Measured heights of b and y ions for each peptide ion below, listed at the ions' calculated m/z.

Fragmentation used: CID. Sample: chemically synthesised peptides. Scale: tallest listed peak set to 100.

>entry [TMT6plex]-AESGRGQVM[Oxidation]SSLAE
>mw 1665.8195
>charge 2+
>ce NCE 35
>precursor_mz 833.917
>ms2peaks
430.25 12 (b(2))
668.33 25 (b(11)++)
683.82 12 (y(13)++)
724.87 50 (b(12)++)
760.39 100 (b(13)++)
$$$$

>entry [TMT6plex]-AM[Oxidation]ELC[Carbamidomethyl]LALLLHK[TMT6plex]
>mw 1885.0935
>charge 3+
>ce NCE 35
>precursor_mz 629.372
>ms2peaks
257.17 16 (y(2)++)
313.71 12 (y(3)++)
370.26 7 (y(4)++)
376.28 53 (y(1))
426.80 5 (y(5)++)
513.33 100 (y(2))
518.86 2 (y(7)++)
577.29 5 (b(3))
598.87 9 (y(8)++)
655.41 5 (y(9)++)
690.37 5 (b(4))
739.50 19 (y(4))
755.92 16 (b(11)++)
850.40 19 (b(5))
852.59 7 (y(5))
923.62 2 (y(6))
963.48 5 (b(6))
1034.52 23 (b(7))
1147.61 12 (b(8))
1196.74 2 (y(8))
1260.69 7 (b(9))
1373.77 5 (b(10))
$$$$

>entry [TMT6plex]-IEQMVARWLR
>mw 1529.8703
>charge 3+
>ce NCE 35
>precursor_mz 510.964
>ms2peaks
175.12 20 (y(1))
288.20 5 (y(2))
315.70 5 (y(4)++)
343.25 12 (b(1))
351.21 5 (y(5)++)
400.75 4 (y(6)++)
466.27 7 (y(7)++)
472.30 42 (b(2))
474.28 22 (y(3))
529.30 39 (b(7)++)
530.30 43 (y(8)++)
594.82 21 (y(9)++)
600.36 59 (b(3))
622.34 56 (b(8)++)
630.38 2 (y(4))
678.89 100 (b(9)++)
701.42 5 (y(5))
731.40 46 (b(4))
830.46 8 (b(5))
901.50 5 (b(6))
$$$$

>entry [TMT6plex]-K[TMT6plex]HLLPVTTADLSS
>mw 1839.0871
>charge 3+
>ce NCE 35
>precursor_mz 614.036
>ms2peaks
193.08 3 (y(2))
419.29 2 (b(3)++)
475.83 10 (b(4)++)
573.89 70 (b(6)++)
593.28 3 (y(6))
624.42 5 (b(7)++)
674.94 3 (b(8)++)
710.46 12 (b(9)++)
767.97 100 (b(10)++)
824.51 58 (b(11)++)
868.03 3 (b(12)++)
890.45 2 (y(9))
$$$$

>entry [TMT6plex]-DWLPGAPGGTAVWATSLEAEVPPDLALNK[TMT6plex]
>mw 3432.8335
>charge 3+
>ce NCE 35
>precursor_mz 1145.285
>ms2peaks
345.20 1 (b(1))
376.28 4 (y(1))
490.32 2 (y(2))
531.28 4 (b(2))
548.83 14 (y(8)++)
598.37 1 (y(9)++)
603.40 2 (y(3))
644.36 27 (b(3))
674.44 2 (y(4))
698.41 1 (y(11)++)
741.41 1 (b(4))
762.93 1 (y(12)++)
787.52 2 (y(5))
798.43 2 (b(5))
869.47 27 (b(6))
902.55 3 (y(6))
913.51 1 (y(15)++)
949.03 1 (y(16)++)
966.52 2 (b(7))
999.60 3 (y(7))
1023.55 2 (b(8))
1042.07 3 (y(17)++)
1080.57 7 (b(9))
1091.60 4 (y(18)++)
1096.66 100 (y(8))
1127.12 3 (y(19)++)
1177.64 1 (y(20)++)
1181.62 2 (b(10))
1195.72 9 (y(9))
1206.15 1 (y(21)++)
1234.67 2 (y(22)++)
1252.65 3 (b(11))
1283.19 2 (y(23)++)
1324.77 4 (y(10))
1347.22 1 (y(25)++)
1351.72 10 (b(12))
1395.80 7 (y(11))
1452.29 2 (y(27)++)
1524.85 1 (y(12))
1537.80 4 (b(13))
1545.33 1 (y(28)++)
1608.84 3 (b(14))
1637.93 2 (y(13))
1709.88 2 (b(15))
$$$$

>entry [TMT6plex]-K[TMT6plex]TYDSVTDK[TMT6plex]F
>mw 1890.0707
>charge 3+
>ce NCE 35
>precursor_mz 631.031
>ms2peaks
294.22 2 (b(1)++)
344.74 3 (b(2)++)
426.27 6 (b(3)++)
483.79 100 (b(4)++)
523.34 30 (y(2))
527.30 13 (b(5)++)
576.84 18 (b(6)++)
587.43 2 (b(1))
638.37 3 (y(3))
684.87 34 (b(8)++)
739.42 15 (y(4))
838.49 4 (y(5))
925.52 27 (y(6))
966.57 3 (b(4))
1040.55 4 (y(7))
1152.67 1 (b(6))
1304.66 1 (y(9))
1368.74 1 (b(8))
$$$$

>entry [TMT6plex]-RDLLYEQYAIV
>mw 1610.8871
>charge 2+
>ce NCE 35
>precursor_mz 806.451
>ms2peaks
445.77 1 (b(5)++)
501.30 5 (b(2))
510.29 5 (b(6)++)
574.32 14 (b(7)++)
593.33 2 (y(5))
614.38 2 (b(3))
655.85 29 (b(8)++)
691.37 70 (b(9)++)
722.37 1 (y(6))
727.47 6 (b(4))
747.91 100 (b(10)++)
885.44 2 (y(7))
890.53 5 (b(5))
1019.57 7 (b(6))
1147.63 4 (b(7))
1310.69 2 (b(8))
1381.73 6 (b(9))
$$$$

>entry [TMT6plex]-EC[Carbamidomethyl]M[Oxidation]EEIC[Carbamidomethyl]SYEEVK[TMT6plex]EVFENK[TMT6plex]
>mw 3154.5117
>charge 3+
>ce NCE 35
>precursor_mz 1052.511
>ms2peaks
359.21 19 (b(1))
376.28 33 (y(1))
490.32 63 (y(2))
519.24 20 (b(2))
619.36 33 (y(3))
666.28 7 (b(3))
676.40 41 (y(7)++)
725.94 76 (y(8)++)
766.43 78 (y(4))
790.46 65 (y(9)++)
795.32 20 (b(4))
854.98 20 (y(10)++)
865.50 63 (y(5))
924.36 30 (b(5))
936.51 44 (y(11)++)
980.03 50 (y(12)++)
994.54 70 (y(6))
1037.45 41 (b(6))
1060.04 26 (y(13)++)
1081.50 24 (b(13)++)
1116.58 72 (y(14)++)
1146.02 74 (b(14)++)
1181.11 52 (y(15)++)
1195.55 70 (b(15)++)
1197.48 17 (b(7))
1245.63 26 (y(16)++)
1269.09 44 (b(16)++)
1284.51 7 (b(8))
1319.15 6 (y(17)++)
1333.61 100 (b(17)++)
1351.80 37 (y(7))
1390.63 31 (b(18)++)
1399.16 31 (y(18)++)
1447.57 7 (b(9))
1450.87 17 (y(8))
1576.62 17 (b(10))
1579.91 11 (y(9))
1705.66 17 (b(11))
1708.95 6 (y(10))
1804.73 9 (b(12))
1872.02 4 (y(11))
1959.05 2 (y(12))
$$$$

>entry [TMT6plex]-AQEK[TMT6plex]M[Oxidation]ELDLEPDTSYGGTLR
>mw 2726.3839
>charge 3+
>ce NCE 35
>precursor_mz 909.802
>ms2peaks
558.31 12 (b(3))
596.33 12 (b(6)++)
652.87 12 (b(7)++)
666.36 6 (y(6))
710.38 94 (b(8)++)
753.39 12 (y(7))
766.92 24 (b(9)++)
831.44 100 (b(10)++)
833.40 6 (y(15)++)
854.44 53 (y(8))
937.48 35 (b(12)++)
1066.52 94 (y(10))
1085.55 12 (y(17)++)
1141.57 6 (b(16)++)
1195.56 18 (y(11))
1277.14 6 (b(19)++)
1308.64 53 (y(12))
1423.67 6 (y(13))
1661.88 6 (b(10))
$$$$

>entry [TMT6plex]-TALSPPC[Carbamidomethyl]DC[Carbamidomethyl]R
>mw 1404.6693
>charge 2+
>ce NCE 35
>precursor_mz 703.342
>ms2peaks
331.22 13 (b(1))
335.15 95 (y(2))
402.26 28 (b(2))
450.18 1 (y(3))
515.34 43 (b(3))
602.37 80 (b(4))
707.26 2 (y(5))
804.31 56 (y(6))
891.34 37 (y(7))
956.51 4 (b(7))
1004.43 15 (y(8))
1071.53 100 (b(8))
1075.47 18 (y(9))
1231.56 4 (b(9))
$$$$

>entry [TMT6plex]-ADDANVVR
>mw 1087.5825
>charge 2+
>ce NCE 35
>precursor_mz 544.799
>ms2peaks
175.12 14 (y(1))
274.19 2 (y(2))
301.21 7 (b(1))
373.26 2 (y(3))
416.23 35 (b(2))
487.30 2 (y(4))
558.34 100 (y(5))
602.30 5 (b(4))
673.36 34 (y(6))
716.34 33 (b(5))
788.39 10 (y(7))
815.41 36 (b(6))
914.48 29 (b(7))
$$$$